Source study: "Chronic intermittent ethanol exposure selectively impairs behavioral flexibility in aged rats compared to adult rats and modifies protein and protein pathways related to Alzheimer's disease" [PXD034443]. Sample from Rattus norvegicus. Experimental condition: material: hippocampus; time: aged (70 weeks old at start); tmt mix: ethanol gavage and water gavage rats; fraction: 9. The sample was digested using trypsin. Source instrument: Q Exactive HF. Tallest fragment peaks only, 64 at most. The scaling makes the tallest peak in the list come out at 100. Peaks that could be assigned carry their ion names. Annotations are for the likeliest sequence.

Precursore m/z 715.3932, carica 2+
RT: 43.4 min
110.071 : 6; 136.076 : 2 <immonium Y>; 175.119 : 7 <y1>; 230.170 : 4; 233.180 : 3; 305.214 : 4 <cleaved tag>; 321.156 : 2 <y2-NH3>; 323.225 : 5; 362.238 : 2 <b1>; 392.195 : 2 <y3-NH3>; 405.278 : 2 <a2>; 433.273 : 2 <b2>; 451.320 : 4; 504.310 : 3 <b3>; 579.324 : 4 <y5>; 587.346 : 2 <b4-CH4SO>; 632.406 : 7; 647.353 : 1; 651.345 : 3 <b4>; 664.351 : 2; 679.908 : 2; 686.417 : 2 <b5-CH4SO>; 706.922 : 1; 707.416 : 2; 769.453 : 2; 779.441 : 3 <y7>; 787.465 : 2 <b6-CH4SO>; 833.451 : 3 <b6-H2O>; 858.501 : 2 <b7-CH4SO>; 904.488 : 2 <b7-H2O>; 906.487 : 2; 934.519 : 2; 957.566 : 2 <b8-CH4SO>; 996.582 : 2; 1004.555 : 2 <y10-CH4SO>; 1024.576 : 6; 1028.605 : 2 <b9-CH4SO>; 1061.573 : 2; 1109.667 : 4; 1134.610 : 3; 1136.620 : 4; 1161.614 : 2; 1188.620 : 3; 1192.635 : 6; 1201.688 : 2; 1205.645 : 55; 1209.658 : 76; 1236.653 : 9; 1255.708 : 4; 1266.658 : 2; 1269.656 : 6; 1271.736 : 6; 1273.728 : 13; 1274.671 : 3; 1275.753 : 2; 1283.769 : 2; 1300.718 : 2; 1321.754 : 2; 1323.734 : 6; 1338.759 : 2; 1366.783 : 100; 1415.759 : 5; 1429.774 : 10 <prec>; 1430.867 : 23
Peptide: [+304.2071]-GAAM[+15.9949]VTAVAYR
Match confidence: strong, 90%
Molecular formula: C56[13C]7H105N15[15N]2O18S; Monoisotopic mass: 1428.7720 Da; Mass error: -0.1 ppm; Neutral mass: 1428.772 Da